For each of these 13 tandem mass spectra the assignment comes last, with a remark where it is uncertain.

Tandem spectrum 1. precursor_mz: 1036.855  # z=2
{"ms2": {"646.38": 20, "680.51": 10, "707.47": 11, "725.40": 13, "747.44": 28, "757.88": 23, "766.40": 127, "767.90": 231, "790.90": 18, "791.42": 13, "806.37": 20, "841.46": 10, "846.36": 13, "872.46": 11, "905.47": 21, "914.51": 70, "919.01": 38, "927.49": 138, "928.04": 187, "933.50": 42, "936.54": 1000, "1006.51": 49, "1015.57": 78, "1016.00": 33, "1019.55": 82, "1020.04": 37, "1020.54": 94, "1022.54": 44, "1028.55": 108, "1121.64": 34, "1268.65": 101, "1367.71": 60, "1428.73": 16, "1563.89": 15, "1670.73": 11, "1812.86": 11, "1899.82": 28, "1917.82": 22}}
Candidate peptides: no confident match

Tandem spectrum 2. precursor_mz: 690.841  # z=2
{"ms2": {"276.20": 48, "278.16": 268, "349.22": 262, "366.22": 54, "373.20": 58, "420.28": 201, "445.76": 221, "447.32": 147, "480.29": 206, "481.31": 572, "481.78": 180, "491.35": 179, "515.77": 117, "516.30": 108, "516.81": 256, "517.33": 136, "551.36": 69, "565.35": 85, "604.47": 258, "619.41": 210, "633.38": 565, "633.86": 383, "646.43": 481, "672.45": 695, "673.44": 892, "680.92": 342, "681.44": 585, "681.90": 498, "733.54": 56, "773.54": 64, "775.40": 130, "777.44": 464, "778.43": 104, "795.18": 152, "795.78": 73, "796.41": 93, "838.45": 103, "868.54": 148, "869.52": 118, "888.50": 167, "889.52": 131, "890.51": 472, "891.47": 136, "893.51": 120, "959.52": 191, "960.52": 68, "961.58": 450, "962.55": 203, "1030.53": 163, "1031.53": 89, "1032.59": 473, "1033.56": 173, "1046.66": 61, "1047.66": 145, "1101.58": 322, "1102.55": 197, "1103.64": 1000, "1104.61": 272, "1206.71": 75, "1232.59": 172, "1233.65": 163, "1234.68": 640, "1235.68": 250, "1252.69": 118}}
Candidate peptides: no confident match

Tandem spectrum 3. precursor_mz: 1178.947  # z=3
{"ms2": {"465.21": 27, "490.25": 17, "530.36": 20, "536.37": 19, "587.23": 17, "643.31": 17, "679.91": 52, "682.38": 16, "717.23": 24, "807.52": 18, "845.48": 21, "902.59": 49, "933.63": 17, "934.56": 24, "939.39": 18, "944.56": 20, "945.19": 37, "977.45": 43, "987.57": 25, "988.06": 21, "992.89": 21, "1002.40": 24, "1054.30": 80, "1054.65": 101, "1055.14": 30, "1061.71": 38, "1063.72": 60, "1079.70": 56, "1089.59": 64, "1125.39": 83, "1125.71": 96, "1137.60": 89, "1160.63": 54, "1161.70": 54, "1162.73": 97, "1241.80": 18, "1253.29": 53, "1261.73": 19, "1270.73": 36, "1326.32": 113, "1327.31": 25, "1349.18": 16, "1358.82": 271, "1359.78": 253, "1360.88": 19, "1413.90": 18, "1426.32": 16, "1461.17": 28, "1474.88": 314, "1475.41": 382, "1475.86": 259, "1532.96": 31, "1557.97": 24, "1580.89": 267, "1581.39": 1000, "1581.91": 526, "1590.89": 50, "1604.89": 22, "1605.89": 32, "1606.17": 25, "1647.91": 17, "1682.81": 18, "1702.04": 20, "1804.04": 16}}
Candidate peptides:
  GSTEPDPSIFYLAIRPADFVPVVQQLSAAGFNK, 90%
Chemical formula: C163H248N40O48
Theoretical neutral mass: 3533.8195 Da
Share of listed intensity explained: 34%
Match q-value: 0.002
What each peak is: 465.21 y4 | 536.37 y5 | 679.91 y13(2+) | 807.52 y8 | 1054.65 y29(3+) | 1063.72 y10 | 1125.39 y31-H2O(3+) or y31-NH3(3+) | 1137.60 b21(2+) | 1162.73 y11 | 1326.32 y24(2+) | 1358.82 y13 | 1359.78 y13 isotope | 1474.88 y27(2+) | 1580.89 y29(2+) | 1604.89 y15 | 1647.91 b15 | 1702.04 y16-H2O

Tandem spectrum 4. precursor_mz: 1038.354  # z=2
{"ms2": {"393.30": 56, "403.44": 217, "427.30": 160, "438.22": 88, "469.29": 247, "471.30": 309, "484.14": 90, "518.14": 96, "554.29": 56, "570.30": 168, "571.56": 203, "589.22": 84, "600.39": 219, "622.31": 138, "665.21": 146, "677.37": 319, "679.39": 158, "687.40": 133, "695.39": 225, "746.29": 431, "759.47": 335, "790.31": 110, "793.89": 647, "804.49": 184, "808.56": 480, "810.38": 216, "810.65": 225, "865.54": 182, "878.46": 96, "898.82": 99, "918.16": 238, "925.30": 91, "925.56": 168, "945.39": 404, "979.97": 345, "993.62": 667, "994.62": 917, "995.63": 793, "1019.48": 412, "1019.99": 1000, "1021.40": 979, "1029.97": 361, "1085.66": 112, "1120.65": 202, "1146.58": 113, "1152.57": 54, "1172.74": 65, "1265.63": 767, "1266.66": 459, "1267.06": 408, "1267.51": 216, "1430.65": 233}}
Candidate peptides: no confident match

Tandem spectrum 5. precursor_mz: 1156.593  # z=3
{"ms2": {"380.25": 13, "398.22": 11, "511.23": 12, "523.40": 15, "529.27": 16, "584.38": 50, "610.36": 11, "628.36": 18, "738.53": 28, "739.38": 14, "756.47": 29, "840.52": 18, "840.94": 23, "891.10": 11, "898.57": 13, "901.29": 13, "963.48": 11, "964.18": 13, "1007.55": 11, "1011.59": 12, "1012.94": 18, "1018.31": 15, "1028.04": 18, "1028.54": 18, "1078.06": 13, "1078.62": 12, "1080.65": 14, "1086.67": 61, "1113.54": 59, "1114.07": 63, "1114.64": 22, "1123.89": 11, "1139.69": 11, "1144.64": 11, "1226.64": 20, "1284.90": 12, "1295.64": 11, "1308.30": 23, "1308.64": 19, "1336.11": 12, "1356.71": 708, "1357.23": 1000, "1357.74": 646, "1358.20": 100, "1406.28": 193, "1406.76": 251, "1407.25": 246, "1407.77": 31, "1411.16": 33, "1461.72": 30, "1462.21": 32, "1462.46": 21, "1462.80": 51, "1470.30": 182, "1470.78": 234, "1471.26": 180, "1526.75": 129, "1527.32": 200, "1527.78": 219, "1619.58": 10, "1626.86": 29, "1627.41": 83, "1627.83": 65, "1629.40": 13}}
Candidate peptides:
  SQSILQVPYLLATQMDSYRDFLQADVPAAAR, 90%
Chemical formula: C154H243N41O48S
Theoretical neutral mass: 3466.7555 Da
Share of listed intensity explained: 26%
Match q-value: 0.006
What each peak is: 584.38 y6 | 738.53 b7-H2O | 739.38 b7-H2O isotope | 756.47 b7 | 1113.54 y20(2+) | 1308.30 y23(2+) | 1356.71 y24(2+) | 1406.28 y25(2+) | 1470.30 y26(2+) | 1526.75 y27(2+) | 1626.86 y29(2+)

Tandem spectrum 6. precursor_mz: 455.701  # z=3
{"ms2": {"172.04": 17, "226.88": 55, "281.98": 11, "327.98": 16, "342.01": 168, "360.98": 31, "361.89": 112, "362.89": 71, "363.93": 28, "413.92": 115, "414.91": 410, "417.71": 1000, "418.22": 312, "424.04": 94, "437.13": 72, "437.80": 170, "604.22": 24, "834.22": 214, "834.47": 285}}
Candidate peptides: unknown

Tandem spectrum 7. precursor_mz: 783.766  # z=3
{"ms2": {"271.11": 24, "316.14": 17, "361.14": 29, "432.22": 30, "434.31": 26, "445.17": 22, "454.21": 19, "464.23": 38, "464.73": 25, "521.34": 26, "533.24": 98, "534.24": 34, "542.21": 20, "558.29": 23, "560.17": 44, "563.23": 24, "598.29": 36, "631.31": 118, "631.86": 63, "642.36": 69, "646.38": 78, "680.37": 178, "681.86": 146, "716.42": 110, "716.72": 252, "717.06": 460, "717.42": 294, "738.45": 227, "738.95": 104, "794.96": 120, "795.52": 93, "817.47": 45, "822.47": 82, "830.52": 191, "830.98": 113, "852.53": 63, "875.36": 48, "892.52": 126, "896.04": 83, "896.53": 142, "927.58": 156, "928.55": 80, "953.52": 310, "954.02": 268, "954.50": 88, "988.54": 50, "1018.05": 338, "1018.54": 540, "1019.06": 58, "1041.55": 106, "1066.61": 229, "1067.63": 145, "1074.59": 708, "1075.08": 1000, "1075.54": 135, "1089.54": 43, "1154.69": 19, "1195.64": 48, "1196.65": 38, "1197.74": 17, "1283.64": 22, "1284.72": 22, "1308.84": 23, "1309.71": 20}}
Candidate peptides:
  LAPQLDALMIEINPLALTAEGR, 99%
Chemical formula: C104H177N27O32S
Theoretical neutral mass: 2348.2774 Da
Share of listed intensity explained: 28%
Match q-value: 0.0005
What each peak is: 361.14 y3 | 432.22 y4 | 464.23 y9(2+) | 521.34 y10(2+) | 533.24 y5 | 534.24 y5 isotope | 598.29 b11(2+) | 642.36 y12(2+) | 646.38 y6 | 717.42 y7 | 822.47 b8 | 830.52 y8 | 852.53 b16(2+) | 927.58 y9 | 928.55 y9 isotope | 953.52 b9 | 1041.55 y10 | 1066.61 b10 | 1067.63 b10 isotope | 1154.69 y11 | 1195.64 b11 | 1196.65 b11 isotope | 1283.64 y12 | 1284.72 y12 isotope | 1308.84 b12 | 1309.71 b12 isotope

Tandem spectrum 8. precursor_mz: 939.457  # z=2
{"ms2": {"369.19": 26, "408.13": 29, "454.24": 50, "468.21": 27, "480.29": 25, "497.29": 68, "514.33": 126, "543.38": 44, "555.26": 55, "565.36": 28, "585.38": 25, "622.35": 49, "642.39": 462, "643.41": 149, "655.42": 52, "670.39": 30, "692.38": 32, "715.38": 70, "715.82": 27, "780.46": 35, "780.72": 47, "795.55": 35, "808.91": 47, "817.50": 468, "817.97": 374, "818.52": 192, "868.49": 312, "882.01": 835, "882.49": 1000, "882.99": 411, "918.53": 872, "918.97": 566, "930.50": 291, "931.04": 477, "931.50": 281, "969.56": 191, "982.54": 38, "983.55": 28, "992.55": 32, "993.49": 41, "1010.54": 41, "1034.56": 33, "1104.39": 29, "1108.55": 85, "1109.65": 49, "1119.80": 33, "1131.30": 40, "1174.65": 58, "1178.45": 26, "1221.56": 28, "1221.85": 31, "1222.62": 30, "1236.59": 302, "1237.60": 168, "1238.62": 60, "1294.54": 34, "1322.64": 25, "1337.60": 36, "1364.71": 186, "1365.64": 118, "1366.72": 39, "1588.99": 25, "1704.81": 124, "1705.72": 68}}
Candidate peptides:
  DEYMTLRTPEGAPLER, 99%
Chemical formula: C80H128N22O28S
Theoretical neutral mass: 1876.8989 Da
Share of listed intensity explained: 43%
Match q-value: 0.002
What each peak is: 408.13 b3 | 497.29 y4-NH3 | 514.33 y4 | 585.38 y5 | 622.35 b5-H2O | 642.39 y6 | 643.41 y6 isotope | 670.39 y12(2+) | 817.50 y14(2+) | 868.49 y8 | 882.01 y15(2+) | 930.50 precursor-H2O(2+) | 969.56 y9 | 982.54 a8 | 992.55 b8-H2O | 993.49 b8-NH3 | 1010.54 b8 | 1108.55 y10-NH3 | 1109.65 y10-NH3 isotope | 1236.59 b10 | 1237.60 b10 isotope | 1322.64 y12-NH3 | 1364.71 b12 | 1365.64 b12 isotope

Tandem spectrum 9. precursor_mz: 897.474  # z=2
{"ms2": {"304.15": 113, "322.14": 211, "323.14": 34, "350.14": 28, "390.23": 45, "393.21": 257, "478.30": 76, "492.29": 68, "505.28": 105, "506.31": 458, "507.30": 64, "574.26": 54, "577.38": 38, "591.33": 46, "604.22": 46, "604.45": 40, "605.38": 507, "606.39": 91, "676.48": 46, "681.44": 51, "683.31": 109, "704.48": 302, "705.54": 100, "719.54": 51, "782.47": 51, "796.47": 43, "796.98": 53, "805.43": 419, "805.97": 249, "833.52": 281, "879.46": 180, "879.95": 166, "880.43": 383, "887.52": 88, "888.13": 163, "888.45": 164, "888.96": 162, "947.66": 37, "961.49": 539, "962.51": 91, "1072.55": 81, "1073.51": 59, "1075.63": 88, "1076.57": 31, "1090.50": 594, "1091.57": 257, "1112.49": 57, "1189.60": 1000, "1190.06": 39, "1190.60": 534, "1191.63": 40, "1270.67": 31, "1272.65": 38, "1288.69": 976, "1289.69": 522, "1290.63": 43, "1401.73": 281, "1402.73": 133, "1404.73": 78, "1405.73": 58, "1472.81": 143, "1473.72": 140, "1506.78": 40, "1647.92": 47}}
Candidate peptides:
  AIHAIVVENQDVDTAAK, 99%
Chemical formula: C77H128N22O27
Theoretical neutral mass: 1792.9319 Da
Share of listed intensity explained: 71%
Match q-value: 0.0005
What each peak is: 304.15 b3-H2O | 322.14 b3 | 390.23 y4 | 393.21 b4 | 478.30 a5 | 505.28 y5 | 506.31 b5 | 507.30 b5 isotope | 577.38 a6 | 604.22 y6 | 605.38 b6 | 606.39 b6 isotope | 676.48 a7 | 704.48 b7 | 705.54 b7 isotope | 719.54 y7 | 796.47 y15-H2O(2+) | 805.43 y15(2+) | 833.52 b8 | 888.45 precursor-H2O(2+) | 947.66 b9 | 961.49 y9 | 962.51 y9 isotope | 1072.55 y10-H2O | 1075.63 b10 | 1076.57 b10 isotope | 1090.50 y10 | 1091.57 y10 isotope | 1189.60 y11 | 1270.67 y12-H2O | 1272.65 b12-NH3 | 1288.69 y12 | 1401.73 y13 | 1402.73 y13 isotope | 1404.73 b13 | 1405.73 b13 isotope | 1472.81 y14 | 1473.72 y14 isotope | 1647.92 b16

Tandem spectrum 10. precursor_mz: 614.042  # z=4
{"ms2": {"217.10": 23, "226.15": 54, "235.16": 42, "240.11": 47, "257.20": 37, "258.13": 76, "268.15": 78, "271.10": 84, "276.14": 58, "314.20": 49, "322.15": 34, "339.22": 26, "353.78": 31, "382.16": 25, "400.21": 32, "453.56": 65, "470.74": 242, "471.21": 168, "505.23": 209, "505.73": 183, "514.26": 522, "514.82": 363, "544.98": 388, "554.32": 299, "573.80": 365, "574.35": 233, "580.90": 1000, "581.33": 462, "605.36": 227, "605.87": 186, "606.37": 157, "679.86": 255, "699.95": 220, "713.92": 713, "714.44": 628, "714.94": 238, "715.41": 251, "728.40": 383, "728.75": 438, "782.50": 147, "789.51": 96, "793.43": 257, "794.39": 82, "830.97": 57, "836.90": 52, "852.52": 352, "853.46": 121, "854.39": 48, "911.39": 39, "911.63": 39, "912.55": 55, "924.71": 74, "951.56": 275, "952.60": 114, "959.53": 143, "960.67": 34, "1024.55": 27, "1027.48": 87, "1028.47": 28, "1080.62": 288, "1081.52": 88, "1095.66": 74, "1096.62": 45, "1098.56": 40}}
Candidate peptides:
  GVRPATAEELAHGHPHGAGAHEHD, 90%
Chemical formula: C103H153N37O34
Theoretical neutral mass: 2452.1381 Da
Share of listed intensity explained: 28%
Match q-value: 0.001
What each peak is: 271.10 y2 | 400.21 y3 | 514.26 y10(2+) | 554.32 a6 or b16(3+) | 679.86 y13(2+) | 713.92 b14(2+) | 728.75 b22(3+) | 782.50 b8 | 793.43 y8 | 794.39 y8 isotope | 830.97 b16(2+) | 911.63 b9 | 1024.55 b10 | 1027.48 y10 | 1028.47 y10 isotope | 1095.66 b11 | 1096.62 b11 isotope

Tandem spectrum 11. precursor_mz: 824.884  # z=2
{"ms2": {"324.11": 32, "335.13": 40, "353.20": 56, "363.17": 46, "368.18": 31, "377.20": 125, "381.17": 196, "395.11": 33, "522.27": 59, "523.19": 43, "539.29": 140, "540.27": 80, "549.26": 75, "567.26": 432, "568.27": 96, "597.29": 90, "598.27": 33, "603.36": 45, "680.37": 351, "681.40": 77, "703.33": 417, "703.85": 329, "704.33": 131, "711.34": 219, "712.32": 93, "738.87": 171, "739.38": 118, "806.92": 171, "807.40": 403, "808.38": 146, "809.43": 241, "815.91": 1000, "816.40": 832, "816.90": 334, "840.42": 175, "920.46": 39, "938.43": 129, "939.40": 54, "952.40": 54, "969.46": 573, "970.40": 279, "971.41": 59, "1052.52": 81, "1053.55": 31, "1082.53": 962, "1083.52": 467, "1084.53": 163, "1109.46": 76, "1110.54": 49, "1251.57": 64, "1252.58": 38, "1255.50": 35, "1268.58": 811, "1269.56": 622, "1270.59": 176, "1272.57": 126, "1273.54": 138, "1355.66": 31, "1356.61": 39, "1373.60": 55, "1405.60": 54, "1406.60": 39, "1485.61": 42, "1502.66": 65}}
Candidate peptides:
  ATAHWLEENGYTEK, 99%
Chemical formula: C73H105N19O25
Theoretical neutral mass: 1647.7529 Da
Share of listed intensity explained: 74%
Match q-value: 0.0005
What each peak is: 353.20 a4 | 363.17 b4-H2O | 377.20 y3 | 381.17 b4 | 522.27 y4-H2O | 539.29 a5 | 540.27 y4 | 549.26 b5-H2O | 567.26 b5 | 568.27 b5 isotope | 597.29 y5 | 598.27 y5 isotope | 680.37 b6 | 681.40 b6 isotope | 703.33 y11(2+) | 711.34 y6 | 712.32 y6 isotope | 738.87 y12(2+) | 809.43 b7 | 815.91 precursor-H2O(2+) | 840.42 y7 | 920.46 b8-H2O | 938.43 b8 | 939.40 b8 isotope | 952.40 y8-NH3 | 969.46 y8 | 970.40 y8 isotope | 1052.52 b9 | 1053.55 b9 isotope | 1082.53 y9 | 1083.52 y9 isotope | 1109.46 b10 | 1110.54 b10 isotope | 1251.57 y10-NH3 | 1252.58 y10-NH3 isotope | 1255.50 b11-NH3 | 1268.58 y10 | 1269.56 y10 isotope | 1272.57 b11 | 1355.66 b12-H2O | 1356.61 b12-NH3 | 1373.60 b12 | 1405.60 y11 | 1406.60 y11 isotope | 1485.61 b13-NH3 | 1502.66 b13

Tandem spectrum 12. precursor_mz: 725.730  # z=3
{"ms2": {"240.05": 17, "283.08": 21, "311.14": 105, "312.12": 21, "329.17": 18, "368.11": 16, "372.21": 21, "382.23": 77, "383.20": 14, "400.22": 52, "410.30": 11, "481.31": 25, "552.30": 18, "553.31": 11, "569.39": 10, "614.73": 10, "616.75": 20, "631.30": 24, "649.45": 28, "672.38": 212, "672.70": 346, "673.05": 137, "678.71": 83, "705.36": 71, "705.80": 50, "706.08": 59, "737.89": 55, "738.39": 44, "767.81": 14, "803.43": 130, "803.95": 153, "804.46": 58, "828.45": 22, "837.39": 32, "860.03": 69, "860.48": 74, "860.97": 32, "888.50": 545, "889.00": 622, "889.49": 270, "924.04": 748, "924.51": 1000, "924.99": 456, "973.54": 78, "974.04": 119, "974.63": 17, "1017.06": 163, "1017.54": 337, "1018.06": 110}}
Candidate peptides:
  AASVAGLMITTEAMITELPKK, 99%
Chemical formula: C95H167N23O30S2
Theoretical neutral mass: 2174.1691 Da
Share of listed intensity explained: 40%
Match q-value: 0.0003
What each peak is: 311.14 b4-H2O | 372.21 y3 | 382.23 b5-H2O | 383.20 b5-H2O isotope | 400.22 b5 | 649.45 y18(3+) | 672.38 y12-H2O(2+) or y19-H2O(3+) | 678.71 y19(3+) | 737.89 y13(2+) | 803.43 y14(2+) | 828.45 y7 | 860.03 y15(2+) | 888.50 y16(2+) | 924.04 y17(2+) | 974.04 y18(2+) | 1017.54 y19(2+)

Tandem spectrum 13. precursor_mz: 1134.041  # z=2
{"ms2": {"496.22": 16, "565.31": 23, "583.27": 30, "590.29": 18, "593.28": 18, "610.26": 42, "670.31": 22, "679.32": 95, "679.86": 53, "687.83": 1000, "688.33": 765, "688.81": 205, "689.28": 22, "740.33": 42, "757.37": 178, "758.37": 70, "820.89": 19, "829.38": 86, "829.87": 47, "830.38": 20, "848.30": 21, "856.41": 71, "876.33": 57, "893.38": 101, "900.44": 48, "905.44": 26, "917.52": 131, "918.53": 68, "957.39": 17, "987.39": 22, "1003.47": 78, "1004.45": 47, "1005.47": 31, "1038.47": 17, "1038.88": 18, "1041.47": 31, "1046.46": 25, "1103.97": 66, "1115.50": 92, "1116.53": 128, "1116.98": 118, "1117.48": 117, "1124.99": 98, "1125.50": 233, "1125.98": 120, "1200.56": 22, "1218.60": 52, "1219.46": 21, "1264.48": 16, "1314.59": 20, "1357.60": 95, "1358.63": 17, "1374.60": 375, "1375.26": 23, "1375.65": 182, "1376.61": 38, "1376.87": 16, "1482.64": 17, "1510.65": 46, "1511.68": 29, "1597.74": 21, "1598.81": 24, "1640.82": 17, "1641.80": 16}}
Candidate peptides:
  NAFYNPADGGTRFVPNAHYR, 90%
Chemical formula: C102H143N31O29
Theoretical neutral mass: 2266.0668 Da
Share of listed intensity explained: 49%
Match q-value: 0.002
What each peak is: 496.22 b4 | 593.28 b5-NH3 | 610.26 b5 | 679.32 a6 | 687.83 y12(2+) | 740.33 y6-NH3 | 757.37 y6 | 758.37 y6 isotope | 829.38 y15(2+) | 856.41 y7 | 876.33 b8-NH3 | 893.38 b8 | 1003.47 y8 | 1004.45 y8 isotope | 1041.47 y18(2+) | 1124.99 precursor-H2O(2+) | 1125.98 precursor-NH3(2+) | 1264.48 b12 | 1357.60 y12-NH3 | 1358.63 y12-NH3 isotope | 1374.60 y12 | 1510.65 b14 | 1511.68 b14 isotope

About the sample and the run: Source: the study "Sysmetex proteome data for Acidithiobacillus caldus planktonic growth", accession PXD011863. Sample species: Acidithiobacillus caldus. Digested with trypsin. Measurements were performed with LTQ Orbitrap Elite as the instrument. Fragment masses are of low resolution, good to about 0.5 m/z.